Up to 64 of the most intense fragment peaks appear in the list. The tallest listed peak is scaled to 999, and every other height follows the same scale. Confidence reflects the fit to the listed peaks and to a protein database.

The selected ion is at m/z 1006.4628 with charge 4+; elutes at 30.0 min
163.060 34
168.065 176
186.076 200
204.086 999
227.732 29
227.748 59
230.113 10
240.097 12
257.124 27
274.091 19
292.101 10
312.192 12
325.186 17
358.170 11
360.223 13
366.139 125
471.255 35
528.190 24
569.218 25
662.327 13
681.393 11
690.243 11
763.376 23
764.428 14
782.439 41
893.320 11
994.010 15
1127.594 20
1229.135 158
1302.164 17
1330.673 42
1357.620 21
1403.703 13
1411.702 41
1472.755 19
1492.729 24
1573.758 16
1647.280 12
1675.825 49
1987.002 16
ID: ITQQPLTPASQVNLTC(+57.02)QVQK plus an N-glycan near 1769 Da; its composition is open
ID confidence: strong
Alternatives: none found
Measured neutral mass: 4021.822 Da
Fragment matches: 168.065 is HexNAc-2H2O; 186.076 is HexNAc-H2O; 204.086 is HexNAc; 230.113 is int TQ; 257.124 is int QQ; 312.192 is int PLT; 325.186 is b(3)-H2O; 358.170 is int TQQ; 366.139 is HexHexNAc; 471.255 is b(4); 528.190 is Hex2HexNAc; 662.327 is y(5); 681.393 is b(6); 763.376 is y(6); 764.428 is b(7)-H2O; 782.439 is b(7); 1127.594 is Y0²⁺; 1229.135 is Y1²⁺; 1302.164 is Y1+Fuc²⁺; 1330.673 is Y2²⁺; 1403.703 is Y2+Fuc²⁺; 1411.702 is Y3²⁺; 1472.755 is y(13); 1492.729 is Y4²⁺; 1573.758 is Y5²⁺

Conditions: The peptides result from digestion with trypsin. Ion dissociation was performed by HCD.